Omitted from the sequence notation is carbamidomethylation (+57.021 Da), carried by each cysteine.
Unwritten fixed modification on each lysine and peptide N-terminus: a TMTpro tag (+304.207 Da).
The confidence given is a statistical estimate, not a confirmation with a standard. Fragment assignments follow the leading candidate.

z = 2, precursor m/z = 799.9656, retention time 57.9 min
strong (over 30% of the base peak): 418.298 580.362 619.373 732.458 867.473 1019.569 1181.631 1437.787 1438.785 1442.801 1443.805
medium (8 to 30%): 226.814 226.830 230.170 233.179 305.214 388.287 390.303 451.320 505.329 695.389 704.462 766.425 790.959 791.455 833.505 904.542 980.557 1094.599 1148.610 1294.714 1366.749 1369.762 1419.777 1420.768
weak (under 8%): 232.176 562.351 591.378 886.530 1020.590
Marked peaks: 305.214 -> tag ion, 390.303 -> a1, 418.298 -> b1, 451.320 -> y1, 505.329 -> b2, 562.351 -> y2-H2O, 580.362 -> y2, 591.378 -> a3, 619.373 -> b3, 695.389 -> y3, 704.462 -> a4, 732.458 -> b4, 766.425 -> y4, 790.959 -> precursor-H2O++, 791.455 -> precursor-NH3++, 833.505 -> b5, 867.473 -> y5, 886.530 -> b6-H2O, 904.542 -> b6, 980.557 -> y6, 1019.569 -> b7, 1094.599 -> y7, 1148.610 -> b8, 1181.631 -> y8
Plausible peptides:
1) ISNLTADEK [high]
Calculated mass: 1597.9172 Da
Precursor mass error: -0.4 ppm
Bonds covered: 8 of 8
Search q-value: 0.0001
From protein: Threonine ammonia-lyase (ilvA, Q6MP14)
Residues: 60-68
Taxon: Bdellovibrio bacteriovorus
Precursor neutral mass: 1597.917 Da

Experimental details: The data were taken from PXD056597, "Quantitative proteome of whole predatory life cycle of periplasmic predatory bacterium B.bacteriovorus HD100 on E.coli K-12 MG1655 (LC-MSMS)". Sample: Bdellovibrio bacteriovorus HD100. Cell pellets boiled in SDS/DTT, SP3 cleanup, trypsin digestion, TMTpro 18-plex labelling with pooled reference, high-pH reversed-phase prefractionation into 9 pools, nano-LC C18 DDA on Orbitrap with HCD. Sample conditions: strain: HD100 and K-12 MG1655; material: cell pellet; genotype: wild type; medium: Ca/HEPES buffer. Protein cleavage by trypsin. Spectra from Orbitrap Fusion Lumos.